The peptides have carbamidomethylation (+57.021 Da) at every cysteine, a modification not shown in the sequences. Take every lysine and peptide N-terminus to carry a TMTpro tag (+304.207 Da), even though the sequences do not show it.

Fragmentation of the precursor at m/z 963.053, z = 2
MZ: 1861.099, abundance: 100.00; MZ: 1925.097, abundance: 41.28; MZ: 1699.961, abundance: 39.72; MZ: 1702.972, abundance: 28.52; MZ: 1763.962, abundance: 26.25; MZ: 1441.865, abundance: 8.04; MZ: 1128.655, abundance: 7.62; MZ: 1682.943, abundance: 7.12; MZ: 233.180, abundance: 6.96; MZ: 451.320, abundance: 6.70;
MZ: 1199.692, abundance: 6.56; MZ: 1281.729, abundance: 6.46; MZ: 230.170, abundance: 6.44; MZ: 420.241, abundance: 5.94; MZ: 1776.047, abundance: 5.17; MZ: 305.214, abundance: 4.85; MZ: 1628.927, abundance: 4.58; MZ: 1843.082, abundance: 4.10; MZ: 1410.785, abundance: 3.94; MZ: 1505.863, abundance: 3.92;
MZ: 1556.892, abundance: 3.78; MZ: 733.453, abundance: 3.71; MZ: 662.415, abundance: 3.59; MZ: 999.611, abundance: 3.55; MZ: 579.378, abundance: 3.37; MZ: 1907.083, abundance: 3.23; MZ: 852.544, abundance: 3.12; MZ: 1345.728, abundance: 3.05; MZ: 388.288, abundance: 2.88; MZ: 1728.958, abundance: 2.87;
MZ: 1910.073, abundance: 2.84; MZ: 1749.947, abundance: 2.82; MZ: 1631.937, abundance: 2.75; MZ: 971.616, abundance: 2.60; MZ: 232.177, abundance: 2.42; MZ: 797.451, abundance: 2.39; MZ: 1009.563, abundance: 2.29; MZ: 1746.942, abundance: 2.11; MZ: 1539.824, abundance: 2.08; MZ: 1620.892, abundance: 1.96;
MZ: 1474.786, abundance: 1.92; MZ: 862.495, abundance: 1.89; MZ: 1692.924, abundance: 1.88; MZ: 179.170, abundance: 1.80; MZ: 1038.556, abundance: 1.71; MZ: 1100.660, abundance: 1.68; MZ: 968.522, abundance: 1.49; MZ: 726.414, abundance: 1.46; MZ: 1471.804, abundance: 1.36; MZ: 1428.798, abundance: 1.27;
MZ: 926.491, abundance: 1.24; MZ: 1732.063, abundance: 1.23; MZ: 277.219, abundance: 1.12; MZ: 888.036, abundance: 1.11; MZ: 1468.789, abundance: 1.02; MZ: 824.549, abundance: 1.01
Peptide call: DKFEAM[Oxidation]QK, probability 0.90
PTMs: oxidation on M6; Chemical formula: C67[13C]21H144N14[15N]6O24S; Matched intensity: 30%; Backbone bonds with an ion: 7 of 7; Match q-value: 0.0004; Taxon: Python bivittatus; Order not shown by the fragments: none
Peak annotations: [(451.32, "y1"), (579.38, "y2"), (726.41, "y3"), (797.45, "y4"), (926.49, "y5"), (1505.86, "y7"), (420.24, "b1"), (852.54, "b2"), (999.61, "b3"), (1128.66, "b4"), (1199.69, "b5"), (1474.79, "b7"), (662.42, "y3-CH4SO"), (733.45, "y4-CH4SO"), (862.50, "y5-CH4SO"), (1009.56, "y6-CH4SO"), (1441.87, "y7-CH4SO"), (1410.79, "b7-CH4SO"), (824.55, "a2"), (971.62, "a3"), (1100.66, "a4"), (1925.10, "precursor"), (305.21, "intact tag")]

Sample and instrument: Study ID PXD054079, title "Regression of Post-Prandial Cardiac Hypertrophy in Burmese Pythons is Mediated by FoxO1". Sample source (organism): Python bivittatus. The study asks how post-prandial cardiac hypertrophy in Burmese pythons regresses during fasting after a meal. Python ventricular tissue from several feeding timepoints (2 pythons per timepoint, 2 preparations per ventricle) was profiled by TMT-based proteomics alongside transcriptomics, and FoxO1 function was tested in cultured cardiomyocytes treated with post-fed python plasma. Experimental condition: material: heart ventricle tissue; mixed: pooled feeding timepoints (TMT multiplex). The digestion used trypsin. The measurements were made on Q Exactive HF-X. Fragment peaks have been charge-reduced to 1+ wherever their charge could be determined.